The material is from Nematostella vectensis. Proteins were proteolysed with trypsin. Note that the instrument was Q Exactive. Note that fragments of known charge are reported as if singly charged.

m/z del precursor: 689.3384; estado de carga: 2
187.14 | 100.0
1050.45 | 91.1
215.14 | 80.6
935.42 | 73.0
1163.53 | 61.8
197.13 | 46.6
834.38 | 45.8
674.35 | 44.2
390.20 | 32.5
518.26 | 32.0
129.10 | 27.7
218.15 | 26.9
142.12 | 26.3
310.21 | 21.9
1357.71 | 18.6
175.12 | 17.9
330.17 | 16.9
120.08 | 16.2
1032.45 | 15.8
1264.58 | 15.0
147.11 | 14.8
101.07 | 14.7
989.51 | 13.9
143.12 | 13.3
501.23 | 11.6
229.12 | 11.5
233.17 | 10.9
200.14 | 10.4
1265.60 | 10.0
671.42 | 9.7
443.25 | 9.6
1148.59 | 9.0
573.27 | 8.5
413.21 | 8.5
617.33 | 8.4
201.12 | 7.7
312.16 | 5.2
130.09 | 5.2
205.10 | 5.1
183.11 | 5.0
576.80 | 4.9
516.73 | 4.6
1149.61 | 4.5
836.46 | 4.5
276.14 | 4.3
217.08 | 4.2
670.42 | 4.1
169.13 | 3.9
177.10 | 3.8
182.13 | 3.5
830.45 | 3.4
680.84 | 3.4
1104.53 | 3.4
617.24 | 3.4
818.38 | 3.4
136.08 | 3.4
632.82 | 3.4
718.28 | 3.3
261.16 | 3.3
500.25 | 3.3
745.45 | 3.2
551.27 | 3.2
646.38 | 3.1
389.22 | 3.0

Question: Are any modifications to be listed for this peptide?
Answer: Yes, this peptide has carbamidomethylation on C6.

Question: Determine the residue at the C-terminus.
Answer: K = lysine.

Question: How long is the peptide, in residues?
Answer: Its length is 13 residues.

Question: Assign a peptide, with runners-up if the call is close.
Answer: ITLDTC(+57.02)GVQGDAK
Match confidence: 0.99

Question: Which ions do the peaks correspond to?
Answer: [(101.07, "imm Q"), (129.10, "y1-H2O"), (130.09, "y1-NH3"), (147.11, "y1"), (187.14, "a2"), (197.13, "b2-H2O"), (200.14, "y2-H2O"), (201.12, "y2-NH3"), (215.14, "b2"), (217.08, "internal-DT"), (218.15, "y2"), (229.12, "internal-LD"), (310.21, "b3-H2O"), (312.16, "internal-TLD-H2O"), (330.17, "internal-TLD"), (390.20, "y4"), (443.25, "b4"), (500.25, "y5-H2O"), (501.23, "y5-NH3"), (516.73, "y10-H2O++"), (518.26, "y5"), (573.27, "y11-H2O++"), (617.33, "y6"), (674.35, "y7"), (834.38, "y8"), (935.42, "y9"), (1032.45, "y10-H2O"), (1050.45, "y10"), (1163.53, "y11"), (1264.58, "y12")]

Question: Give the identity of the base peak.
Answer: That's a2 at m/z 187.14, in other words the first 2 residues (IT), charge 1+, minus CO.